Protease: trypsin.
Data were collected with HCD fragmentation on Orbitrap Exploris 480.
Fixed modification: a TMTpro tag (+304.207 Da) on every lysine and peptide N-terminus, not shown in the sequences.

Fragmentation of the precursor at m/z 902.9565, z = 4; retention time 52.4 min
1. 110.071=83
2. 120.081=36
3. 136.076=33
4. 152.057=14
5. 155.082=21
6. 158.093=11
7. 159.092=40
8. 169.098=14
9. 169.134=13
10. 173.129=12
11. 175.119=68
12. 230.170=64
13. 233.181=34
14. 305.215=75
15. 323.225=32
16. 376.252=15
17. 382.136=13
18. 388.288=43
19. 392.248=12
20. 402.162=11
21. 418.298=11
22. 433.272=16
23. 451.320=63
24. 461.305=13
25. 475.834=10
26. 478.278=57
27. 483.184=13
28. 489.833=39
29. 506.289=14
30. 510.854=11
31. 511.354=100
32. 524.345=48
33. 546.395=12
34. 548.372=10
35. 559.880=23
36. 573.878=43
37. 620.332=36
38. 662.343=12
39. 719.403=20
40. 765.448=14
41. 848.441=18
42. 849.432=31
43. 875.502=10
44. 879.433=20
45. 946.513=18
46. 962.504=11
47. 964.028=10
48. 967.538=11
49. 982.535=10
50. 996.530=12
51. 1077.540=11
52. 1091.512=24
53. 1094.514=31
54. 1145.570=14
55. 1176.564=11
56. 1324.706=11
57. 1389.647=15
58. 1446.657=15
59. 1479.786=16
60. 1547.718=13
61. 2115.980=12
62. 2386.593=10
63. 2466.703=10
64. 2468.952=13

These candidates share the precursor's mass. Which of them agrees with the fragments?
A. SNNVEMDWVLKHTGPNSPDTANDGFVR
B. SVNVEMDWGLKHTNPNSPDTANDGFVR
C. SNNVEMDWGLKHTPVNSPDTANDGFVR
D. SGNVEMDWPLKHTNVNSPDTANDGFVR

The answer is SNNVEMDWVLKHTGPNSPDTANDGFVR, option A. For the b and y ions, the match counts are 14 for A, 7 for B, 11 for C and 6 for D.

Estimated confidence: very high
Fragment matches: {"y1+": 175.12, "y4+": 478.28, "y8+": 879.43, "y10+": 1091.51, "y13+": 1389.65, "y14+": 1446.66, "y15+": 1547.72, "b1+": 392.25, "b2+": 506.29, "b3+": 620.33, "b4+": 719.40, "b5+": 848.44, "b7+": 1094.51, "b26+++": 1145.57, "y1-NH3+": 158.09, "internal DTAN": 402.16, "Imm-H": 110.07, "Imm-F": 120.08, "Imm-W": 159.09, "tag ion": 305.22}